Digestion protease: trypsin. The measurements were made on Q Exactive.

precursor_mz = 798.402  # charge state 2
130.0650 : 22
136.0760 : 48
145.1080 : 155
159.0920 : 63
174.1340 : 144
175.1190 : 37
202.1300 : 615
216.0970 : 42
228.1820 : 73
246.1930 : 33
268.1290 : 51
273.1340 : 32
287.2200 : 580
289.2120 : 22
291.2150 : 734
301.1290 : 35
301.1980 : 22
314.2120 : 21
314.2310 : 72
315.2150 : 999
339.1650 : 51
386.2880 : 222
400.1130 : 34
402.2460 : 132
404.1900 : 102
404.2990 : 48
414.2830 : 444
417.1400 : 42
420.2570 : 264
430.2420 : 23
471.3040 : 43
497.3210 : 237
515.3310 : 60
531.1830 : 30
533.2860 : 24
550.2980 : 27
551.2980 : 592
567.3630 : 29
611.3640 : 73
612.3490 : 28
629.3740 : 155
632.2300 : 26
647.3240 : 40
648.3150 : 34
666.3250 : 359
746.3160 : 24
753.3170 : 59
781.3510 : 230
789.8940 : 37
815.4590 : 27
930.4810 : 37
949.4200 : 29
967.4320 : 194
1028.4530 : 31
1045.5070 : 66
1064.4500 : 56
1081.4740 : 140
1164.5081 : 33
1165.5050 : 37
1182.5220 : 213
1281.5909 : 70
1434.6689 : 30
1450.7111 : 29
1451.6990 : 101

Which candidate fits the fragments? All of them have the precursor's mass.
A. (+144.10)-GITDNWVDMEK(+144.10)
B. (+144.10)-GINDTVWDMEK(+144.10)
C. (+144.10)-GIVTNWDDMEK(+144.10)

C fits best. For the b and y ions, the match counts are 9 for A, 9 for B and 17 for C.

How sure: very high
Peak labels: 145.11 = intact tag | 159.09 = W immonium | 174.13 = a1 | 202.13 = b1 | 216.10 = TN internal | 273.13 = NW-CO internal | 287.22 = a2 | 291.22 = y1 | 301.13 = NW internal | 315.22 = b2 | 386.29 = a3 | 402.25 = y2-H2O | 414.28 = b3 | 417.14 = WDD internal | 420.26 = y2 | 497.32 = b4-H2O | 515.33 = b4 | 531.18 = NWDD internal | 533.29 = y3-H2O | 551.30 = y3 | 611.36 = b5-H2O | 612.35 = b5-NH3 | 629.37 = b5 | 648.32 = y4-H2O | 666.33 = y4 | 781.35 = y5 | 789.89 = precursor-NH3 2+ | 815.46 = b6 | 930.48 = b7 | 949.42 = y6-H2O | 967.43 = y6 | 1045.51 = b8 | 1064.45 = y7-NH3 | 1081.47 = y7 | 1164.51 = y8-H2O | 1165.51 = y8-NH3 | 1182.52 = y8 | 1281.59 = y9